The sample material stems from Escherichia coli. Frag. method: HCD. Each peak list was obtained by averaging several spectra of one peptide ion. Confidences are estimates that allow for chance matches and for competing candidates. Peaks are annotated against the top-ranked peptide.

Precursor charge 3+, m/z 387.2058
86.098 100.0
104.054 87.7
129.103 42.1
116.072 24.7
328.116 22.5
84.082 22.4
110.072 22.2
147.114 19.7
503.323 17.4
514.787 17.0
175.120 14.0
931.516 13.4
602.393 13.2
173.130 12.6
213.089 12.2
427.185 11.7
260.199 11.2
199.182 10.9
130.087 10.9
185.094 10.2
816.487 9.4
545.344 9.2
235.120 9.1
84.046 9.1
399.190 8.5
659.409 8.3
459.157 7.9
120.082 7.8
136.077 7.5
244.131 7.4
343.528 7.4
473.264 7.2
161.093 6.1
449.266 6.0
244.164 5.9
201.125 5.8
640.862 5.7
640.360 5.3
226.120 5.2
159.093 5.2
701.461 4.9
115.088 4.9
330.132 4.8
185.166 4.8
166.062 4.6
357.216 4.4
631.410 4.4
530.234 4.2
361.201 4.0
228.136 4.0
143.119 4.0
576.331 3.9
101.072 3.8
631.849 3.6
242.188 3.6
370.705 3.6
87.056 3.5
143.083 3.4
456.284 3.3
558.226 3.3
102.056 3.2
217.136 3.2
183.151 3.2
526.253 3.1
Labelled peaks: 84.082 = immonium K-NH3; 86.098 = immonium L/I; 104.054 = immonium M; 129.103 = y1-H2O; 130.087 = y1-NH3; 147.114 = y1; 185.094 = internal PD-CO; 213.089 = internal PD; 242.188 = y2-H2O; 244.131 = internal DK; 260.199 = y2; 328.116 = internal PDD; 330.132 = internal DDV; 343.528 = y9+++; 357.216 = internal DKL; 427.185 = internal PDDV; 456.284 = internal VDKL; 459.157 = b4; 503.323 = y4; 514.787 = y9++; 526.253 = internal PDDVV; 530.234 = a5; 558.226 = b5; 602.393 = y5; 701.461 = y6; 816.487 = y7; 931.516 = y8
Ranked matches:
1. MPDDVVDKLK (very strong)
Mods: none; Theoretical neutral mass: 1158.5955 Da; Intensity explained: 65%; Organism: Escherichia coli; Order taken from the database: D7-K8